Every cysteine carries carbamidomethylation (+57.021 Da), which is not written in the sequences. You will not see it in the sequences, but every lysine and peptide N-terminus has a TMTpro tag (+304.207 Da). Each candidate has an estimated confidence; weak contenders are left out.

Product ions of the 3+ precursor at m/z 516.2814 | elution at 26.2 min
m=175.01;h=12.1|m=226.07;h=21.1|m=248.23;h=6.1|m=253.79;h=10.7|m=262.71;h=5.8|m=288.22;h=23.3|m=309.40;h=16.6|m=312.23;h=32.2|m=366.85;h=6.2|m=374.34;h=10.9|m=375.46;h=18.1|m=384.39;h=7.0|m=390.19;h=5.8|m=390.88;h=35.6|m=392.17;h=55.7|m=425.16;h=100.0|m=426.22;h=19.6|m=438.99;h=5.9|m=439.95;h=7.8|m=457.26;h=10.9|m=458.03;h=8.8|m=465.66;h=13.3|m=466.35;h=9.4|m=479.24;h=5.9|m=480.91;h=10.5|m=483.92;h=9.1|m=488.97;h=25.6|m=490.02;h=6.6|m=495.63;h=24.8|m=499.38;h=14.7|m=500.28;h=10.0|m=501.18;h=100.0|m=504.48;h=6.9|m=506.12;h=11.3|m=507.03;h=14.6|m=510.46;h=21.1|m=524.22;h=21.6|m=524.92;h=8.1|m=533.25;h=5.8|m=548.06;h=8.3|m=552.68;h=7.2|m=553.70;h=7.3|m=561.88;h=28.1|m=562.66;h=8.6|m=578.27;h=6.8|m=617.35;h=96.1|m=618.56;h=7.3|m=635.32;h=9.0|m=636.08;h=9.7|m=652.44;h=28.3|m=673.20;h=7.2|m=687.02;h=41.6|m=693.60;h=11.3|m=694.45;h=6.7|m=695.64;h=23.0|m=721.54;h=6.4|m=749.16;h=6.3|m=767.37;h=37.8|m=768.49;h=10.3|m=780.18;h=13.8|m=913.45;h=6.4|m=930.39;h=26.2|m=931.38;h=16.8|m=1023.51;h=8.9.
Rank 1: SPQYS(fo)QVIHR - 90%
Formula: C62[13C]7H108N18[15N]2O20
Calculated mass: 1545.8224 Da
Intensity explained: 55%
Backbone bonds with an ion: 8 of 9
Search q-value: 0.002
Observed mass: 1545.822 Da
Fragment matches: 175.01 (y1+), 262.71 (y4++), 312.23 (y2+), 384.39 (y6++), 390.88 (b4++), 392.17 (b1+), 425.16 (y3+), 426.22 (y3+ 13C), 465.66 (y7++), 510.46 (prec-H2O+++), 524.22 (y4+), 552.68 (b7-H2O++), 561.88 (b7++), 578.27 (y9++), 617.35 (b3+), 635.32 (y5-NH3+), 652.44 (y5+), 687.02 (b9++), 767.37 (y6+), 768.49 (y6+ 13C), 913.45 (y7-NH3+), 930.39 (y7+), 931.38 (y7+ 13C), 1023.51 (b6+)

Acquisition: Species: Mus musculus. Sample conditions: material: liver; mixed channels: liver from 8 mouse strains (129S1/SvImJ, A/J, C57BL/6J, CAST/EiJ, NOD/ShiLtJ, NZO/HlLtJ, PWK/PhJ, WSB/EiJ). The proteins were cleaved with trypsin. Acquired on Orbitrap Eclipse with CID. Fragment masses are of low resolution, good to about 0.5 m/z.